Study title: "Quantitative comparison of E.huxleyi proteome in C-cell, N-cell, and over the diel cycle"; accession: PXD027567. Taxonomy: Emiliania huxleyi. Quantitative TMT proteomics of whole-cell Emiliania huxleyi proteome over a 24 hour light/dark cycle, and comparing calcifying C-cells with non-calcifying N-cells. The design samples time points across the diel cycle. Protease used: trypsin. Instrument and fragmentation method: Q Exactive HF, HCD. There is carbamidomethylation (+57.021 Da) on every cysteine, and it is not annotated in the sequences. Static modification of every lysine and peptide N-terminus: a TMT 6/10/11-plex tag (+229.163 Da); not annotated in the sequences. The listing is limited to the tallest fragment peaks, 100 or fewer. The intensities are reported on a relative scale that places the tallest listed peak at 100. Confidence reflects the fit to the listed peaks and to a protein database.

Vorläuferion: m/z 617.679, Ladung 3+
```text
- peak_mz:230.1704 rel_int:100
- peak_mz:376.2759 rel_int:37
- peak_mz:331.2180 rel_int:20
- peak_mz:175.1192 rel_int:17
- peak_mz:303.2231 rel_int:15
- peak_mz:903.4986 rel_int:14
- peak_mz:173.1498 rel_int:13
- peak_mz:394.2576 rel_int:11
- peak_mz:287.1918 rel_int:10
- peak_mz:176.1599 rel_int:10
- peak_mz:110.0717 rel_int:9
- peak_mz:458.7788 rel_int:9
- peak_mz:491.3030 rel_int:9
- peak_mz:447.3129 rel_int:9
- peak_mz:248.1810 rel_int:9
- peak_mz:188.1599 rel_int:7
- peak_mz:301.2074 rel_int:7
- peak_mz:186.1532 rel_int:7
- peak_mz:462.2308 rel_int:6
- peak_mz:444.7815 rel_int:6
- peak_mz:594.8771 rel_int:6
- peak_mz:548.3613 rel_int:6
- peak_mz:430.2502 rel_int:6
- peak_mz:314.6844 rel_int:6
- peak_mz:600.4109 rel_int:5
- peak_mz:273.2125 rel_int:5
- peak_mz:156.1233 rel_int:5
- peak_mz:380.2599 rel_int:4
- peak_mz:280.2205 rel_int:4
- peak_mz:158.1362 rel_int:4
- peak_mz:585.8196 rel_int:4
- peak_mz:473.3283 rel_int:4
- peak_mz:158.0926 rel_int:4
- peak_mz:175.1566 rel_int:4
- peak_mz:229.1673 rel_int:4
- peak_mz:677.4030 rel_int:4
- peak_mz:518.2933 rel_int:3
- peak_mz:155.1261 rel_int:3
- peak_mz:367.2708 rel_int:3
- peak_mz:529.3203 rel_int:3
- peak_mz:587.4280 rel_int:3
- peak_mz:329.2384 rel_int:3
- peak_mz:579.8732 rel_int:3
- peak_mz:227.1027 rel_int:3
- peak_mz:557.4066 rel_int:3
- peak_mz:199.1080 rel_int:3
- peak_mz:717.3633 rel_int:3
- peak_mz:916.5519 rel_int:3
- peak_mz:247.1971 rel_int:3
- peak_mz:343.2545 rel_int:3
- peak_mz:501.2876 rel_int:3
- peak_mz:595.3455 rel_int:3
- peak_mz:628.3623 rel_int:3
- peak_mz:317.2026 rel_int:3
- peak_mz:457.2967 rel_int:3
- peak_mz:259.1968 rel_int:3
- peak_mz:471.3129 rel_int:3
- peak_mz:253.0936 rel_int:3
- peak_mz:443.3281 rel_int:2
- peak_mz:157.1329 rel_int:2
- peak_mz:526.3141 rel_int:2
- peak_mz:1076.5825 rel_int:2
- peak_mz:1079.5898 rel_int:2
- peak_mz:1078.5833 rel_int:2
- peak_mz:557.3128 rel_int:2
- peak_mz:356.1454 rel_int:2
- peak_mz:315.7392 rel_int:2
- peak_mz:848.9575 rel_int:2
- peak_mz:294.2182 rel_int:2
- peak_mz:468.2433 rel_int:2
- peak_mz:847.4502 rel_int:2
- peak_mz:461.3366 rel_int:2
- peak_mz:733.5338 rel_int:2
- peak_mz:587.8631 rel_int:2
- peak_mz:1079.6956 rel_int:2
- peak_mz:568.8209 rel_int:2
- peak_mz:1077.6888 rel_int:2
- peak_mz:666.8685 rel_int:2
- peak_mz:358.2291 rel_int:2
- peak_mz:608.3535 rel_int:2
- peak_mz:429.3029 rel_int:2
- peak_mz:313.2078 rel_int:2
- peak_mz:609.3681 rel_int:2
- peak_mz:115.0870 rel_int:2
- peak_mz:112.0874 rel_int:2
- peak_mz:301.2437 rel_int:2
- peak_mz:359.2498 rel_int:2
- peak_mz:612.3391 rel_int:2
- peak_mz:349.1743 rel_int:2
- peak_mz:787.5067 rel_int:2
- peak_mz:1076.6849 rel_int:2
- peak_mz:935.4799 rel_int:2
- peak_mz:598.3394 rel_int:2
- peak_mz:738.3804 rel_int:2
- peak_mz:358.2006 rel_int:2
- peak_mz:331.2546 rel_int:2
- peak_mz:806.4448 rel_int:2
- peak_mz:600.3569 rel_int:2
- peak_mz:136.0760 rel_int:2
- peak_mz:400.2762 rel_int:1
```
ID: KAEEYGSHDK [near certain]
Modified residues: only the fixed ones
Molecular formula: C73[13C]12H134N17[15N]3O25
Theoretical neutral mass: 1850.0143 Da
Intensity explained: 38%
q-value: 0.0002
What each peak is: [(110.0717, "H immonium"), (136.0760, "Y immonium"), (230.1704, "tag ion"), (294.2182, "b1(2+)"), (314.6844, "y3(2+)"), (358.2006, "y4(2+)"), (359.2498, "y1-NH3"), (376.2759, "y1"), (394.2576, "b3(2+)"), (458.7788, "b4(2+)"), (468.2433, "y6(2+)"), (491.3030, "y2"), (568.8209, "b6(2+)"), (587.4280, "b1"), (612.3391, "b7(2+)"), (628.3623, "y3"), (738.3804, "b9(2+)"), (787.5067, "b3"), (916.5519, "b4"), (935.4799, "y6")]